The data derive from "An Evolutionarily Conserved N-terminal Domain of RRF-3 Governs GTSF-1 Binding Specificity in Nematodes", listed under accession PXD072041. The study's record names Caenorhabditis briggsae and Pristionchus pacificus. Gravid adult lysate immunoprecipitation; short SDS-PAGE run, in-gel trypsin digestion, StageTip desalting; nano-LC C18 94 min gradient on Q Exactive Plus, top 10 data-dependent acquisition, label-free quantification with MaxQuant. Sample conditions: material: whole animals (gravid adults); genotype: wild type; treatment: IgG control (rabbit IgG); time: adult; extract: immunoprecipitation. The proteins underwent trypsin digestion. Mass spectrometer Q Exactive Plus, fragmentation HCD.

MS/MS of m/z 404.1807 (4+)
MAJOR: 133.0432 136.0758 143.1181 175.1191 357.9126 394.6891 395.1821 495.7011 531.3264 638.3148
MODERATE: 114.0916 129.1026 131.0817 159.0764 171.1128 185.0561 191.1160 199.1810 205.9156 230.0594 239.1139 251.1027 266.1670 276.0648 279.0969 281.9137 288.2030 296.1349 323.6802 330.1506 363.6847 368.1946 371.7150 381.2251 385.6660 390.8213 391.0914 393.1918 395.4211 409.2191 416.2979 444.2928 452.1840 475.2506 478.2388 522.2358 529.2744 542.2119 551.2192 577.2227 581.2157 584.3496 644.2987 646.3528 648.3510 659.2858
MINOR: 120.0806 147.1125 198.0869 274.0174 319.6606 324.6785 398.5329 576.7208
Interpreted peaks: {"175.1191": "y1 +R", "393.1918": "y3 +SM", "522.2358": "y4 +E", "330.1506": "y5++ +H", "452.1840": "y7++ +DE", "495.7011": "y8++ +S", "239.1139": "b2 +TH", "296.1349": "b3 +G", "409.2191": "b4 +I", "385.6660": "y6-H2O++", "551.2192": "y9-NH3++", "478.2388": "b5-H2O", "381.2251": "a4"}
Match: THGISQSDEHESMR
Probability: 0.99
Modified residues: none; Monoisotopic mass: 1612.6900 Da; From protein: Ifa-1 (WBGene00093410, A0A2A6D1W1); Protein positions: 1415-1428; Taxon: Pristionchus pacificus; Precursor neutral mass: 1612.694 Da; Order taken from the database: T1-H2, S5-Q6, D8-E9, S12-M13